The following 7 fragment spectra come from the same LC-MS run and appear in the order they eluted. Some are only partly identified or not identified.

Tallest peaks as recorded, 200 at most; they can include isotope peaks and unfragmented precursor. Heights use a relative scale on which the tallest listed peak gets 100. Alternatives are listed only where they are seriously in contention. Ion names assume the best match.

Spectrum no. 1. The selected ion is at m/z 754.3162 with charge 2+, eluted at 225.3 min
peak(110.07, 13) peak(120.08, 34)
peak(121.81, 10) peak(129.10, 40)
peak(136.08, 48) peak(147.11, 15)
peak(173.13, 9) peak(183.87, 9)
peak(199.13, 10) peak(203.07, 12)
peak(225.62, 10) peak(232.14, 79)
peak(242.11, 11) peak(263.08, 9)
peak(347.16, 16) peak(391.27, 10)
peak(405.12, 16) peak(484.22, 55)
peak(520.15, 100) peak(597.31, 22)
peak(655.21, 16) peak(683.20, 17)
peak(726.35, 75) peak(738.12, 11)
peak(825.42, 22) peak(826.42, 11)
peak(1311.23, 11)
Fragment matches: y(2) +GR = 232.14, y(3) +D = 347.16, y(4) +H = 484.22, y(5) +I = 597.31, y(6) +E = 726.35, y(7) +V = 825.42, b(3) +C[Carbamidomethyl]FN[Ammonia-loss] = 405.12, b(4) +D = 520.15, b(5) +Y = 683.20, a(5) = 655.21, Imm-H = 110.07, Imm-F = 120.08, Imm-Y = 136.08, y(7)+i = 826.42
Assignment: C[Carbamidomethyl]FN[Ammonia-loss]DYVEIHDGR
Estimated probability: 0.75

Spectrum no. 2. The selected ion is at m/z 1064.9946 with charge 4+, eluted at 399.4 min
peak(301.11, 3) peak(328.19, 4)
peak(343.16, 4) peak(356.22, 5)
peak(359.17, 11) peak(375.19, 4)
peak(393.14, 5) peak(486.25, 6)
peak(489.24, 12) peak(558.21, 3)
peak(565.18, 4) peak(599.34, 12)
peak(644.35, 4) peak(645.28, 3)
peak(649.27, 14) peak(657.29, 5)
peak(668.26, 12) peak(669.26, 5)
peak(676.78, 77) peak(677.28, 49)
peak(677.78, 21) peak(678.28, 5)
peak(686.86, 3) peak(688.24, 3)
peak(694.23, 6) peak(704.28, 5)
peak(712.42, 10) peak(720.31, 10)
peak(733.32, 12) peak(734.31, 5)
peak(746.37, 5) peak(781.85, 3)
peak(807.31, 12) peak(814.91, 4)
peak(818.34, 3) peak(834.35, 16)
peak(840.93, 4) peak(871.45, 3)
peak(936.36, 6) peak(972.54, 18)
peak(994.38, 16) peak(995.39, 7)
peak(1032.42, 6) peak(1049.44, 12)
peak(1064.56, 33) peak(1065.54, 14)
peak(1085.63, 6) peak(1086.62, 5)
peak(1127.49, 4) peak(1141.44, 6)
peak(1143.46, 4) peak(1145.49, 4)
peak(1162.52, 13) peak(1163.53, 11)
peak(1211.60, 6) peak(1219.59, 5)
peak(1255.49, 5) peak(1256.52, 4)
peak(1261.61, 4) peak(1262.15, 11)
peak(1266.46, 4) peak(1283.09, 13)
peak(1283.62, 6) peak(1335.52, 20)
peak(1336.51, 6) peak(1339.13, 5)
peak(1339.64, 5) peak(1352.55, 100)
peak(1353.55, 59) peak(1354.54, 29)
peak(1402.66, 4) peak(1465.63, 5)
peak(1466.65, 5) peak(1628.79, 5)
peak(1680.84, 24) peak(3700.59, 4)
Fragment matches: y(3) +NNK = 375.19, y(4) +N = 489.24, y(5) +C[Carbamidomethyl] = 649.27, y(6) +A = 720.31, y(7) +N = 834.35, y(8) +C[Carbamidomethyl] = 994.38, y(9) +F = 1141.44, y(10) +N = 1255.49, y(11) +P = 1352.55, y(11)²⁺ = 676.78, y(12) +L = 1465.63, y(12)²⁺ = 733.32, b(3) +NYD = 393.14, b(5) +GD = 565.18, b(6) +E = 694.23, b(7) +I = 807.31, b(8) +E = 936.36, b(9) +L = 1049.44, b(10) +L = 1162.52, b(11) +V = 1261.61, b(24)²⁺ = 1339.13, y(11)-NH3 = 1335.52, y(11)-NH3²⁺ = 668.26, b(9)-NH3 = 1032.42, b(10)-NH3 = 1145.49, int DQG = 301.11, int LVD = 328.19, int VDQ = 343.16, int IEL = 356.22, int PNF = 359.17, int LKDE = 486.25, int PNFC[Carbamidomethyl]NA = 704.28, int PYLKDE = 746.37, y(11)²⁺+i = 677.28, y(11)²⁺+2i = 677.78, y(11)²⁺+3i = 678.28, y(8)+i = 995.39, b(10)+i = 1163.53, b(24)²⁺+i = 1339.64, y(11)+i = 1353.55, y(11)+2i = 1354.54
Assignment: NYDGDEIELLVDQGAADPYLKDELLLPNFC[Carbamidomethyl]NAC[Carbamidomethyl]NNNK via the M+2 peak
Estimated probability: 0.90
Other contenders: NYDGDEIELLVDQ[Deamidated]GAADPYLKDELLLPNFC[Carbamidomethyl]NAC[Carbamidomethyl]NNNK via the M+1 peak 0.10
Chemical formula: C183H280N48O65S2

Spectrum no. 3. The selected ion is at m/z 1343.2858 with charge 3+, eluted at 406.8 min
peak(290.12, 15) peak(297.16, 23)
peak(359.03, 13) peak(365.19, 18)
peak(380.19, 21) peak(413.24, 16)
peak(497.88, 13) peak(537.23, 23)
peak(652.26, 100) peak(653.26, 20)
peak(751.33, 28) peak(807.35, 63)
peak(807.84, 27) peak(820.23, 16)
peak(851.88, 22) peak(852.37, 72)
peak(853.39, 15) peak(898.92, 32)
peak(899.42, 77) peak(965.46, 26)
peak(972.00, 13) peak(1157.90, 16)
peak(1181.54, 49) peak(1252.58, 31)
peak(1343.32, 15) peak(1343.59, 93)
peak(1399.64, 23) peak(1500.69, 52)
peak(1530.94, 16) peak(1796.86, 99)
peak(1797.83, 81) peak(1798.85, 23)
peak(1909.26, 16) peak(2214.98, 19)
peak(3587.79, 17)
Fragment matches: y(3) +SMK = 365.19, y(5) +GD = 537.23, y(6) +D = 652.26, y(7) +V = 751.33, y(8) +T = 852.37, y(9) +I = 965.46, y(11) +SE = 1181.54, y(12) +A = 1252.58, y(13) +F = 1399.64, y(14) +T = 1500.69, y(17) +PQA = 1796.86, y(17)²⁺ = 898.92, b(17)-H2O = 1797.83, int PQA = 297.16, int ALLD = 413.24, y(6)+i = 653.26, y(17)²⁺+i = 899.42
Assignment: QAIDDDC[Carbamidomethyl]NQTGQLTAALLDWPQATFASEITVDGDSMK via the M+2 peak
Estimated probability: 0.90
Chemical formula: C170H265N45O64S2

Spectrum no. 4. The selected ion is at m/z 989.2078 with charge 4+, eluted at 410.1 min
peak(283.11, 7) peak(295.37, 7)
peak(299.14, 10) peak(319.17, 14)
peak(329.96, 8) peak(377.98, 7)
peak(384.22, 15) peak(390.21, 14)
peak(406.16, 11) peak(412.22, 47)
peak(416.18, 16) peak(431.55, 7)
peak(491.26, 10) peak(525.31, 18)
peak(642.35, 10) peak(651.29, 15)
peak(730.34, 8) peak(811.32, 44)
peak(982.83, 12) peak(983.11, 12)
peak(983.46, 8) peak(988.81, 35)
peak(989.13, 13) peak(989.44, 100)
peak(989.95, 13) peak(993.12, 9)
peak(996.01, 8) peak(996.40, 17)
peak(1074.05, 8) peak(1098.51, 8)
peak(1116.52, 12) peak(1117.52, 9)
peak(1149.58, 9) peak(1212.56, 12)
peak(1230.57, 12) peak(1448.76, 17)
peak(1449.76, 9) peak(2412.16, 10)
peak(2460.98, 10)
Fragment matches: y(3) +GSR = 319.17, y(4) +A = 390.21, y(5) +T = 491.26, y(6) +C[Carbamidomethyl] = 651.29, y(7) +C[Carbamidomethyl] = 811.32, y(7)²⁺ = 406.16, y(9) +GQ = 996.40, b(3) +SPN = 299.14, b(4) +I = 412.22, b(5) +I = 525.31, b(10) = 1116.52, b(10)-H2O = 1098.51, a(4) = 384.22
Assignment: SPNIIFDDVDVDEALQWAHLGVFFNNGQC[Carbamidomethyl]C[Carbamidomethyl]TAGSR via the M+1 peak
Estimated probability: 0.55
Other contenders: SPNIIFDDVDVDEALQWAHLGVFFNN[Deamidated]GQC[Carbamidomethyl]C[Carbamidomethyl]TAGSR 0.30

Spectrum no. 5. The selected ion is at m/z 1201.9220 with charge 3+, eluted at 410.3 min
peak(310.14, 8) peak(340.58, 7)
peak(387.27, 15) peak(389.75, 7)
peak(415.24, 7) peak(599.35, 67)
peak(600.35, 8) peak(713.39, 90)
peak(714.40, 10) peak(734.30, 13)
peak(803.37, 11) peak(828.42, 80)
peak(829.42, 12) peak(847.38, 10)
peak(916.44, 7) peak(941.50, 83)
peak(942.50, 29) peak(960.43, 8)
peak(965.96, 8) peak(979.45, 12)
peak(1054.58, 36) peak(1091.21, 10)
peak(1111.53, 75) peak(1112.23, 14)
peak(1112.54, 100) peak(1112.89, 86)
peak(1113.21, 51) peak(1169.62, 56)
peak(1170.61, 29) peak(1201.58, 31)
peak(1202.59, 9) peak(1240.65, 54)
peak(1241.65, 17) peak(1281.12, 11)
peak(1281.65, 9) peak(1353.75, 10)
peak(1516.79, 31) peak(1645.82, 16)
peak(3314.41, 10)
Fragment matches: y(3) +LVR = 387.27, y(5) +PD = 599.35, y(6) +N = 713.39, y(7) +D = 828.42, y(8) +L = 941.50, y(9) +I = 1054.58, y(10) +D = 1169.62, y(11) +A = 1240.65, y(12) +L = 1353.75, y(13) +Y = 1516.79, y(14) +E = 1645.82, b(9) = 1111.53, b(16)²⁺ = 979.45, prec³⁺ = 1201.58, int PETEYN = 734.30, y(5)+i = 600.35, y(7)+i = 829.42, y(8)+i = 942.50, y(11)+i = 1241.65
Assignment: KFTFTEDELPETEYNIEYLADILDNPDLVR via the M+1 peak
Estimated probability: 0.90
Chemical formula: C163H244N36O56

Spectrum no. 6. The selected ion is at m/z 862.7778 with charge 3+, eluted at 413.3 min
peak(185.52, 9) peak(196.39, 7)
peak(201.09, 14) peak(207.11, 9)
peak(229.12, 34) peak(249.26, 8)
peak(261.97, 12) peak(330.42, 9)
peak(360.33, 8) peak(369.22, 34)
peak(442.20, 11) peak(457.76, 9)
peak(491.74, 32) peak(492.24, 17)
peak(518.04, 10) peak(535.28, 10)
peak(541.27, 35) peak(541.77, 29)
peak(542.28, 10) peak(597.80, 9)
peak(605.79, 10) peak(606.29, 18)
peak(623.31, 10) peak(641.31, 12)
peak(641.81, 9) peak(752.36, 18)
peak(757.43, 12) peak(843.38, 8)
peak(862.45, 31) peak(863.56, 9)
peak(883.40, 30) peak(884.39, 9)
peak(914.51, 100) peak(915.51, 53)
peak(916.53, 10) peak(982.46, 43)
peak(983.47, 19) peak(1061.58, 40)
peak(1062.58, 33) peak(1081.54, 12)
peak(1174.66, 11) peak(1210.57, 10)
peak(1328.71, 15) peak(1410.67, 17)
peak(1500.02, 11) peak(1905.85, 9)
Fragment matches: y(8) = 914.51, y(8)²⁺ = 457.76, y(9) +F = 1061.58, y(10) +I = 1174.66, b(6) = 623.31, b(7) +E = 752.36, b(8) +M = 883.40, b(8)²⁺ = 442.20, b(9) +V = 982.46, b(9)²⁺ = 491.74, b(10) +V = 1081.54, b(10)²⁺ = 541.27, b(11) +E = 1210.57, b(11)²⁺ = 605.79, b(12)²⁺ +A = 641.31, b(13) +E = 1410.67, int AE = 201.09, int DL = 229.12, b(9)²⁺+i = 492.24, b(11)²⁺+i = 606.29, b(12)²⁺+i = 641.81, y(8)+i = 915.51, b(9)+i = 983.47, y(9)+i = 1062.58
Assignment: HSVDLAEMVVEAEIFPAVLNC[Carbamidomethyl]LK via the M+2 peak
Estimated probability: 0.90
Chemical formula: C115H186N28O35S2

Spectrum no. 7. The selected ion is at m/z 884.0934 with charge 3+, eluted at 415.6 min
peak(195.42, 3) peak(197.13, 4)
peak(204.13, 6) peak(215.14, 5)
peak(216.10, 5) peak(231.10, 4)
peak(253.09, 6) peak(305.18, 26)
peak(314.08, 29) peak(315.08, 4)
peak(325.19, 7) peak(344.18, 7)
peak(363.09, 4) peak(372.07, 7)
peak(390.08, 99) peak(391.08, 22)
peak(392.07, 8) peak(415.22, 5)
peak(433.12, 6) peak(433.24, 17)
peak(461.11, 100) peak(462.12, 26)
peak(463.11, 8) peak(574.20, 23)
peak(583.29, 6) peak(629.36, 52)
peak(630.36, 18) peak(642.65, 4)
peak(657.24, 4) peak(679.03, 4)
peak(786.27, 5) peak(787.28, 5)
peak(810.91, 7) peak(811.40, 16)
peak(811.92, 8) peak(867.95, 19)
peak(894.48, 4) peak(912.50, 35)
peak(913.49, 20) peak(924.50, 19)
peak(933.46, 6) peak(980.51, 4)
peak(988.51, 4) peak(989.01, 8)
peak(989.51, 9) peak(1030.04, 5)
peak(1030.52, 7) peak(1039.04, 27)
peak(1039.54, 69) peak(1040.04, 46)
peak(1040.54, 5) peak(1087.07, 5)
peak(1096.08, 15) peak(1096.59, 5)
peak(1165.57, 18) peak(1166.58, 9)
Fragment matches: y(2) +GK = 204.13, y(3) +T = 305.18, y(4) +Q = 433.24, y(6) +PV = 629.36, y(8) +PW = 912.50, y(14)²⁺ = 810.91, y(17)²⁺ +ELL = 988.51, y(18)²⁺ +T = 1039.04, b(3) +C[Pyro-carbamidomethyl]DM = 390.08, b(4) +A = 461.11, b(5) +I = 574.20, y(4)-H2O = 415.22, y(8)-H2O = 894.48, y(18)-H2O²⁺ = 1030.04, y(18)-NH3²⁺ = 1030.52, y(19)-NH3²⁺ = 1087.07, b(3)-H2O = 372.07, b(6)-H2O = 657.24, b(7)-H2O = 786.27, a(4) = 433.12, int PV = 197.13, int IT = 215.14, int SQ = 216.10, int TE = 231.10, int HD = 253.09, int PVQ = 325.19, int ITE = 344.18, b(3)+i = 391.08, b(4)+i = 462.12, y(6)+i = 630.36, y(17)²⁺+i = 989.01
Assignment: C[Pyro-carbamidomethyl]DMAITELLSQLQHDPWPVQTGK
Estimated probability: 0.35

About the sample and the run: Sample source (organism): Trichoplax sp. H2. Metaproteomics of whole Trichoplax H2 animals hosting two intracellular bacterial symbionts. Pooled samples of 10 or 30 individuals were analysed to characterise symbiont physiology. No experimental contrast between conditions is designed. Experimental condition: material: whole animals. The digesting enzyme was trypsin. MS2 spectra: HCD, acquired on Q Exactive.